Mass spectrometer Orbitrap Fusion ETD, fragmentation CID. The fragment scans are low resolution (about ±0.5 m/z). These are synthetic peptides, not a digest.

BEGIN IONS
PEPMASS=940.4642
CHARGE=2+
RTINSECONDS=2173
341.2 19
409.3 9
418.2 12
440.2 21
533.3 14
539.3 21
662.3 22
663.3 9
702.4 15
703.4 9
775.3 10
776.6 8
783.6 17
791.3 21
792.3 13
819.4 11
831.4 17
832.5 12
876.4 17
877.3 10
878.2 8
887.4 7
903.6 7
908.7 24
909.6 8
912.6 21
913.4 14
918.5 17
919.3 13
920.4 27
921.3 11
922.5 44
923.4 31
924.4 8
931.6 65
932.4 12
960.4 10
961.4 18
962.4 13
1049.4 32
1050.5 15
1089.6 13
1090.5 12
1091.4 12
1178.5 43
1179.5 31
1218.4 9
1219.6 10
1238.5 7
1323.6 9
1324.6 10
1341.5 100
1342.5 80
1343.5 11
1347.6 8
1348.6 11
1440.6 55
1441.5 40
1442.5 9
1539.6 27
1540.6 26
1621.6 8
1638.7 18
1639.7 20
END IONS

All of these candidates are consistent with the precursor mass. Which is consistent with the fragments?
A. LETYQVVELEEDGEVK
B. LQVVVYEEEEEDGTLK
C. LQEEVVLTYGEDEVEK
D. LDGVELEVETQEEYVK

B

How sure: confident
Matched peaks:
mz,ion
418.2,y(4)
533.3,y(5)
662.3,y(6)
791.3,y(7)
920.4,y(8)
1049.4,y(9)
1178.5,y(10)
1341.5,y(11)
1440.6,y(12)
1539.6,y(13)
1638.7,y(14)
341.2,b(3)
440.2,b(4)
539.3,b(5)
702.4,b(6)
831.4,b(7)
960.4,b(8)
1089.6,b(9)
1218.4,b(10)
1347.6,b(11)
1621.6,y(14)-NH3
931.6,prec-H2O^2
663.3,y(6) 13C
792.3,y(7) 13C
832.5,b(7) 13C
921.3,y(8) 13C
1050.5,y(9) 13C
1179.5,y(10) 13C
1342.5,y(11) 13C
1441.5,y(12) 13C
1540.6,y(13) 13C
1639.7,y(14) 13C